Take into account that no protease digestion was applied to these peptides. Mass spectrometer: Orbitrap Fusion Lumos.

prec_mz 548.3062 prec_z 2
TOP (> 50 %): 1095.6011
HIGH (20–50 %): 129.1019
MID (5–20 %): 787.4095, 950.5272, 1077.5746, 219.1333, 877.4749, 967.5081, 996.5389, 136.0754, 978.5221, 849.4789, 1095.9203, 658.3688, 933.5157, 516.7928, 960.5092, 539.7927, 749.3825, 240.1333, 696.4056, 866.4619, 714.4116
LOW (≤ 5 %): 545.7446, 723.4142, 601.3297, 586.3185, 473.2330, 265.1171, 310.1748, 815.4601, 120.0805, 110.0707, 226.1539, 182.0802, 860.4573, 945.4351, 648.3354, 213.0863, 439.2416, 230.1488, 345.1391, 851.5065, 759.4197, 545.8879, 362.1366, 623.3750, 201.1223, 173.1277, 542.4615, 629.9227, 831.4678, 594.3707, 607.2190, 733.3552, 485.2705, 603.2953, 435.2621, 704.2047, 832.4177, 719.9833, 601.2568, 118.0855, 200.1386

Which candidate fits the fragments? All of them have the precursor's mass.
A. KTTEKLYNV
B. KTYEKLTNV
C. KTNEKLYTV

C, KTNEKLYTV.

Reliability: very strong, 99%
Fragment ions: parent = 1095.6011, a8 = 950.5272, y2 = 219.1333, b7 = 877.4749, y8 = 967.5081, Y immonium = 136.0754, b8 = 978.5221, a7 = 849.4789, b8-18 = 960.5092, parent-17^2+ = 539.7927, b6-18 = 696.4056, y7 = 866.4619, b6 = 714.4116, b5 = 601.3297, b4 = 473.2330, b7^2+ = 439.2416, b2 = 230.1488, internal-TNE = 345.1391, y5 = 623.3750, y2-18 = 201.1223, internal-NEKL = 485.2705, y1 = 118.0855